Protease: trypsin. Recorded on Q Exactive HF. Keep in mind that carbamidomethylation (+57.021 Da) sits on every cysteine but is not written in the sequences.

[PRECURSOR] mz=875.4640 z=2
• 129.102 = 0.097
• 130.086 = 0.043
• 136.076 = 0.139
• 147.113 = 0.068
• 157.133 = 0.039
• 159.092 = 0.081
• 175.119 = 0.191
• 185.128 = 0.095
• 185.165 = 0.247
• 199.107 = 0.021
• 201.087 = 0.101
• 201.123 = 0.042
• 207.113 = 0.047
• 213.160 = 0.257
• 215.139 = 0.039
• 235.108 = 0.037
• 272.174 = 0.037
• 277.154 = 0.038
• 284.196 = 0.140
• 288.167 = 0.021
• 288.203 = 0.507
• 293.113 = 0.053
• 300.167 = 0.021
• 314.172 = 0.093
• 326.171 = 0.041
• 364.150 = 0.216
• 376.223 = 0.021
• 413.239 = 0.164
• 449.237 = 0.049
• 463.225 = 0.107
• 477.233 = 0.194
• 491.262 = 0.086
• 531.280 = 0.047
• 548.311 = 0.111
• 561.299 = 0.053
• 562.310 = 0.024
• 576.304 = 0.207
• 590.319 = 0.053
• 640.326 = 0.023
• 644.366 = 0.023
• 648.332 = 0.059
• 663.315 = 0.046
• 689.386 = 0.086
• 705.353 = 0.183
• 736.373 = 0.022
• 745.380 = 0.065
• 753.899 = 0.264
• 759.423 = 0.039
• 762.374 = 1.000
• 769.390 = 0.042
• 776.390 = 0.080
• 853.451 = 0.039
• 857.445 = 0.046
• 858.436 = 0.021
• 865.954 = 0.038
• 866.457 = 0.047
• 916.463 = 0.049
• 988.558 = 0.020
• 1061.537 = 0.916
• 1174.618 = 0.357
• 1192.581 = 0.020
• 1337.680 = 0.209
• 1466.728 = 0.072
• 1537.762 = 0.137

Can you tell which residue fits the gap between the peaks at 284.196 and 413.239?
The separation is 129.043, consistent with glutamate (E) at residue mass 129.043.

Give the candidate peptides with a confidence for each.
VIAEYIWIGGSGTDLR, 99%

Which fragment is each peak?
* 175.119 = y1
* 288.203 = y2
* 561.299 = y5
* 648.332 = y6
* 705.353 = y7
* 762.374 = y8
* 1061.537 = y10
* 1174.618 = y11
* 1337.680 = y12
* 1466.728 = y13
* 1537.762 = y14
* 769.390 = y14(2+)
* 213.160 = b2
* 284.196 = b3
* 413.239 = b4
* 576.304 = b5
* 689.386 = b6
* 988.558 = b8
* 858.436 = y9-NH3
* 185.165 = a2
* 548.311 = a5
* 866.457 = precursor-H2O(2+)
* 157.133 = IA-CO internal
* 185.128 = IA internal
* 201.087 = AE internal
* 277.154 = YI internal
* 293.113 = EY internal
* 314.172 = IAE internal
* 364.150 = AEY internal
* 477.233 = IAEY internal
* 136.076 = immonium Y
* 159.092 = immonium W

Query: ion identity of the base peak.
The ion y8 gives the peak at m/z 762.374; it corresponds to the last 8 residues (GGSGTDLR), charge 1+.

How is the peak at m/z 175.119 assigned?
mz=175.119; ion=y1; description=the last residue (R), charge 1+

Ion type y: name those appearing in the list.
y1, y2, y5, y6, y7, y8, y10, y11, y12, y13 and y14.

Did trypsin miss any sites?
No missed cleavages.